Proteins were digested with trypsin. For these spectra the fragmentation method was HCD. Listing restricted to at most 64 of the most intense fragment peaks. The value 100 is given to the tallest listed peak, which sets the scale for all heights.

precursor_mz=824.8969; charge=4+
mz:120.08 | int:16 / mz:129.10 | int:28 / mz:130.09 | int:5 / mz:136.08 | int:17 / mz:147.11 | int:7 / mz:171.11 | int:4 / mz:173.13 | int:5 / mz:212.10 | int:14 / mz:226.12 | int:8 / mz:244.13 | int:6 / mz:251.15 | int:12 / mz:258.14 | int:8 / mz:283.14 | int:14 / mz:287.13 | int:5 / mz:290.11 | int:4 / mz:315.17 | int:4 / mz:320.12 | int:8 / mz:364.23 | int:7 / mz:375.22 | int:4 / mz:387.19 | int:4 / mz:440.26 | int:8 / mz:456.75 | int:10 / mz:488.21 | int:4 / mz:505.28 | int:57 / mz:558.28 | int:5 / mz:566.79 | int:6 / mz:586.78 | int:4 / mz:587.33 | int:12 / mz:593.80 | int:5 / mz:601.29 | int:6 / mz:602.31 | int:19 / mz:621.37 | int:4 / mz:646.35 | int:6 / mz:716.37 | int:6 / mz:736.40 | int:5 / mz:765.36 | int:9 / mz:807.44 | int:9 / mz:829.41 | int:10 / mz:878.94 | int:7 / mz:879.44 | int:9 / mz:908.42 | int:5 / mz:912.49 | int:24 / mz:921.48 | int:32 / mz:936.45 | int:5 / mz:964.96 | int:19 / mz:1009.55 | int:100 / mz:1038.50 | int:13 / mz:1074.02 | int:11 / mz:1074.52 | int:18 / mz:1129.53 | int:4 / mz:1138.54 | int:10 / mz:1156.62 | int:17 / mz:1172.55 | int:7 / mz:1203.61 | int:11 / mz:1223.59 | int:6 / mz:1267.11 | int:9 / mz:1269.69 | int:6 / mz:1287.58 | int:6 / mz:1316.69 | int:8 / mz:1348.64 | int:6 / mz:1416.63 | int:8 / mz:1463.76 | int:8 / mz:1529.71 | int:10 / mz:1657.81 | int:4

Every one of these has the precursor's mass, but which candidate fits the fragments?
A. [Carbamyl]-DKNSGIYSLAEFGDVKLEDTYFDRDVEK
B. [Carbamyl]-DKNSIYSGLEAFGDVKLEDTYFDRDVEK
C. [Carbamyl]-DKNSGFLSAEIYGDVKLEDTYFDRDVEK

Choose B, [Carbamyl]-DKNSIYSGLEAFGDVKLEDTYFDRDVEK.

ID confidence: 0.99
Explained peaks: Imm-F (120.08) | y1-18 (129.10) | y1-17 (130.09) | Imm-Y (136.08) | y1 (147.11) | y2-18 (258.14) | b2 (287.13) | y5-17(2+) (315.17) | int FGD (320.12) | y3 (375.22) | int SGLE (387.19) | b4 (488.21) | y9(2+) (586.78) | b5 (601.29) | y5 (646.35) | y12(2+) (765.36) | y13(2+) (829.41) | y14(2+) (878.94) | y14(2+) M+1 (879.44) | y15(2+) (936.45) | y16(2+) (964.96) | y17(2+) (1038.50) | y18(2+) (1074.02) | y18(2+) M+1 (1074.52) | y19-18(2+) (1129.53) | y19(2+) (1138.54) | y9 (1172.55) | y21(2+) (1223.59) | y22(2+) (1267.11) | y10 (1287.58) | y23(2+) (1348.64) | y11 (1416.63) | y12 (1529.71) | y13 (1657.81)